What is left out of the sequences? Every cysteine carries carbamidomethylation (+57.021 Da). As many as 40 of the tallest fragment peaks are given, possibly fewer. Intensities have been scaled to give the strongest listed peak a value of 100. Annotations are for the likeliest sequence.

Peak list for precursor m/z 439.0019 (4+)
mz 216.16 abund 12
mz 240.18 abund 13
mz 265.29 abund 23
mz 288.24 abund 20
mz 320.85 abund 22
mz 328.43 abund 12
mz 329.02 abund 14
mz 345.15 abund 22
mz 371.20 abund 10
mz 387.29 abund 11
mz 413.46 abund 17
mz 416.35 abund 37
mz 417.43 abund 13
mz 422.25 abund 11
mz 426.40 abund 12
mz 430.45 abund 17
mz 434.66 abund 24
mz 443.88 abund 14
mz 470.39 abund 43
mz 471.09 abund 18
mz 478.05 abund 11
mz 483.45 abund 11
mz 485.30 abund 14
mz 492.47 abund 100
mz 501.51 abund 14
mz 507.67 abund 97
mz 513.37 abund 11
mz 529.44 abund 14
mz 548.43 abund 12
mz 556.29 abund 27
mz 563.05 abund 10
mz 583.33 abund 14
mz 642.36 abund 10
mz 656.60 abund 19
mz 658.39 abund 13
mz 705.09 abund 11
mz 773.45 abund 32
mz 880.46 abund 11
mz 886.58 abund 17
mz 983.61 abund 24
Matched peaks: [(288.24, "y2 +IR"), (416.35, "y3 +K"), (529.44, "y4 +L"), (265.29, "y4 2+"), (658.39, "y5 +E"), (773.45, "y6 +D"), (387.29, "y6 2+"), (886.58, "y7 +L"), (443.88, "y7 2+"), (983.61, "y8 +P"), (492.47, "y8 2+"), (656.60, "y11 2+ +AEK"), (705.09, "y12 2+ +P"), (470.39, "y12 3+"), (216.16, "b2 +SK"), (345.15, "b3 +E"), (642.36, "b6 +PAE"), (548.43, "b10 2+"), (485.30, "a5"), (513.37, "b5 or y13 3+"), (556.29, "y9 2+ or y14 3+"), (417.43, "y3 isotope")]
Rank 1: SKEPAEKPLDELKIR
Reliability: almost certain, 99%
Not ruled out: none
Modified residues: none; Molecular formula: C77H133N21O25; Matched intensity: 60%; Bonds covered: 11 of 14; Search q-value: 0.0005; Protein: Neuronal tyrosine-phosphorylated phosphoinositide-3-kinase adapter 2 isoform X1 (NYAP2, A0A6J0TME8); Protein positions: 529-543; Measured neutral mass: 1751.978 Da; Residues the ladder does not order: S1-K2, A5-E6, I14-R15

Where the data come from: The sample under study is from Pogona vitticeps. The proteins were cleaved with trypsin. Instrument of acquisition: Orbitrap Fusion Lumos. Fragment masses are of low resolution, good to about 0.5 m/z.